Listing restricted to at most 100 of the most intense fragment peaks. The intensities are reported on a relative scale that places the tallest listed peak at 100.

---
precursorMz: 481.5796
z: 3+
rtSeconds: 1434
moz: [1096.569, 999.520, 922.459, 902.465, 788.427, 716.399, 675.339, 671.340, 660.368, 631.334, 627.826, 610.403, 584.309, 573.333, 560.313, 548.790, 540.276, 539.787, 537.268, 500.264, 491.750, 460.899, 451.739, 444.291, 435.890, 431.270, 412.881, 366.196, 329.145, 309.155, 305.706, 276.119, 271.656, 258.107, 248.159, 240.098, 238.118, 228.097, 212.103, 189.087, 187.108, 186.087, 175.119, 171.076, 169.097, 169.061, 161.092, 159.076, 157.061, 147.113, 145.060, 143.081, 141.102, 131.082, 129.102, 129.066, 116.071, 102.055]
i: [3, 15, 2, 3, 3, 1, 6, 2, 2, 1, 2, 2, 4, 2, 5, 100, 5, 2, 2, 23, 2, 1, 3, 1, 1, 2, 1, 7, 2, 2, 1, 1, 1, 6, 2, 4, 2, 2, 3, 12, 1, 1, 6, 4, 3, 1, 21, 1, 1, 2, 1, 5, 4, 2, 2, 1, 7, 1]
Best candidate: TSSAPPNLDEQKR, 0.99
Mods: none
Chemical formula: C59H99N19O23
Matched intensity: 81%
Bonds covered: 11 of 12
Order not fixed by the main ion series: Q11-K12
Explained peaks: 548.790 y_9^2; 500.264 y_8^2; 161.092 a_2; 999.520 y_8; 189.087 b_2; 175.119 y_1; 258.107 b_3-H2O; 675.339 y_5; 540.276 y_9-NH3^2; 560.313 y_4; 171.076 b_2-H2O; 141.102 int. AP-CO; 584.309 y_10^2; 902.465 y_7; 788.427 y_6; 169.097 int. AP; 1096.569 y_9; 451.739 y_7^2; 212.103 int. PN; 537.268 int. PPNLD; 131.082 int. SA-CO; 309.155 int. PPN; 491.750 y_8-NH3^2; 329.145 b_4-H2O; 431.270 y_3; 627.826 y_11^2; 671.340 y_12^2; 539.787 y_9-H2O^2; 159.076 int. SA; 276.119 b_3; 102.055 imm E; 271.656 y_4-H2O^2

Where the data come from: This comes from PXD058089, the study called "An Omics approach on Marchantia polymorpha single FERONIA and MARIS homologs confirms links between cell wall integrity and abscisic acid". In terms of species, the sample is from Marchantia polymorpha. Proteins were subjected to digestion with trypsin. Spectra were acquired by HCD fragmentation; the instrument was Q Exactive Plus.